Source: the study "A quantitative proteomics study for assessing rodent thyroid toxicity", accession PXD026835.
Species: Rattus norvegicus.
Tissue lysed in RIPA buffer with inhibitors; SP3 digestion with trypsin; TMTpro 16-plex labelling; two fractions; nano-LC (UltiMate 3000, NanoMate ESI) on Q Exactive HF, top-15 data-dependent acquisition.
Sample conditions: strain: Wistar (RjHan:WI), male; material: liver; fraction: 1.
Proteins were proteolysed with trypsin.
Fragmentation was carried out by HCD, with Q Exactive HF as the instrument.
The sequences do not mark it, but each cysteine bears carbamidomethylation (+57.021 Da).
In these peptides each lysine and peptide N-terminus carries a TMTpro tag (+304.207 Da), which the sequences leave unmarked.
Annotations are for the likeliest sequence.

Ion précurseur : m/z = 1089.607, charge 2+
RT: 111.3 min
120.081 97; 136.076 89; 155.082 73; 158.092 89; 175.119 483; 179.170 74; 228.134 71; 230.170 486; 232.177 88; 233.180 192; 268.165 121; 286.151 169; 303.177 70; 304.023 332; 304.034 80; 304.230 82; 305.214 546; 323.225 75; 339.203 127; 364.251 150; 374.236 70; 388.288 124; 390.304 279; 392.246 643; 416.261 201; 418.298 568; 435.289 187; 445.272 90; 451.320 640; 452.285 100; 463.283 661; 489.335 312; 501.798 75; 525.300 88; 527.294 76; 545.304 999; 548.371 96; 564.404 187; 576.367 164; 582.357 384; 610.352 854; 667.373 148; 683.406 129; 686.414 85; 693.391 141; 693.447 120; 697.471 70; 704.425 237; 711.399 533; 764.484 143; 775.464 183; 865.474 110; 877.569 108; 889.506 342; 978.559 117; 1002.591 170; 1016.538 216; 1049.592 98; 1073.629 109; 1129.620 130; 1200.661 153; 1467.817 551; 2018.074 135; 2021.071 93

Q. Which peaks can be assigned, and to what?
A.
y1	175.119
y2	303.177
y3	416.261
y4	545.304
y9	1016.538
y10	1129.620
y11	1200.661
y14	1467.817
b1	392.246
b2	463.283
b3	610.352
b4	711.399
b6	865.474
b7	978.559
b8	1049.592
y1-NH3	158.092
y2-NH3	286.151
y4-H2O	527.294
b2-H2O	445.272
b4-H2O	693.391
a1	364.251
a2	435.289
a3	582.357
a4	683.406
internal PG	155.082
internal PGL	268.165
internal PGLA	339.203
internal PGLAL	452.285
imm F	120.081
whole tag	305.214

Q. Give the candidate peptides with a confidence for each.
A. SAFTPGLALGSLVDEIQR
P(correct): 0.99

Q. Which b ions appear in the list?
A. b1, b2, b3, b4, b6, b7 and b8.

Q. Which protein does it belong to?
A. Peroxisomal bifunctional enzyme (Ehhadh, P07896), residues 67 to 84.